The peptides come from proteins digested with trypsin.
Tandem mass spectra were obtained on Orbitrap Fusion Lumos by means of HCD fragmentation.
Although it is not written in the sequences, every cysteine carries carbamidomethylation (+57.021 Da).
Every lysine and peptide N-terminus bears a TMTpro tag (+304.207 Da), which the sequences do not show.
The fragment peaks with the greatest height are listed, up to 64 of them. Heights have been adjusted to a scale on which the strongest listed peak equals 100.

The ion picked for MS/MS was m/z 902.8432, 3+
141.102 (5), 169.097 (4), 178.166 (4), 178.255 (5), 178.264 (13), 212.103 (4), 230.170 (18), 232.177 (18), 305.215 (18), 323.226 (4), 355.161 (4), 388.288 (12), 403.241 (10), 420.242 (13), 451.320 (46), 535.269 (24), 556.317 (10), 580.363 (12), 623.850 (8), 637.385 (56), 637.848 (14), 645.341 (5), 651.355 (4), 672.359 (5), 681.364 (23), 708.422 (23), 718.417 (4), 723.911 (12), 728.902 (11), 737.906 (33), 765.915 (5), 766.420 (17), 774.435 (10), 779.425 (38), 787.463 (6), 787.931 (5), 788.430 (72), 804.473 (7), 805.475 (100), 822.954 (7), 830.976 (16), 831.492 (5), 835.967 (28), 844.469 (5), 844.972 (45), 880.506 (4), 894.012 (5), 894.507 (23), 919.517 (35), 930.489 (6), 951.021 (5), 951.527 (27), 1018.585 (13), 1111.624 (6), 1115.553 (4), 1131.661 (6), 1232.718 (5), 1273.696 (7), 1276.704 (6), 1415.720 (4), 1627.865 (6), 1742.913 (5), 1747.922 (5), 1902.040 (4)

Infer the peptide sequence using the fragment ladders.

The precursor, m/z 902.8432 with charge state 3+, has neutral mass 2705.508 Da.

The y series goes from the C-terminus, and its starting value is water plus a proton (19.018):
y1 451.320: +432.302 = K(+304.21)
y2 580.363: +129.043 = E
y3 637.385: +57.022 = G
y4 708.422: +71.037 = A
y5 805.475: +97.053 = P
y6 919.517: +114.042 = N
y7 1018.585: +99.068 = V
y8 1131.661: +113.076 = L/I
y9 1232.718: +101.057 = T
Delta mass, final y ion to intact peptide (MH+): 1473.80 = an open gap

b ladder, read from the N-terminal end, beginning with a proton (1.007):
b1 420.242: +419.235 = D with the terminal +304.21
b2 535.269: +115.027 = D
b(n) 1111.624: +576.355 = an open gap
b(n) 1902.040: +790.416 = an open gap

The complement of y 1232.718 lies 363.18 from b 1111.624: an open gap

Reading, N- to C-terminus: DD<gap 576.355><gap 363.18>TLVNPAGEK (unresolved stretches are given as masses). L is written for L/I.

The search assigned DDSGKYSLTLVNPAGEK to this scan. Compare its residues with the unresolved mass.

Gap 576.355 -> SGK(+304.21) (576.356)
Gap 363.18 -> YSL (363.179)
Peptide mass: 2705.506 Da (calculated).

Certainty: 99%
Labelled peaks:
141.102 → int PA-CO
169.097 → int PA
212.103 → int NP
305.215 → whole tag
355.161 → int PAGE
403.241 → y5²⁺
420.242 → b1
451.320 → y1
535.269 → b2
556.317 → b5²⁺
580.363 → y2
637.385 → y3
637.848 → b6²⁺
672.359 → b7-H2O²⁺
681.364 → b7²⁺
708.422 → y4
728.902 → b8-H2O²⁺
737.906 → b8²⁺
779.425 → b9-H2O²⁺
787.463 → y5-H2O
788.430 → b9²⁺
805.475 → y5
835.967 → b10-H2O²⁺
844.972 → b10²⁺
894.507 → b11²⁺
919.517 → y6
951.527 → b12²⁺
1018.585 → y7
1111.624 → b5
1131.661 → y8
1232.718 → y9
1902.040 → b12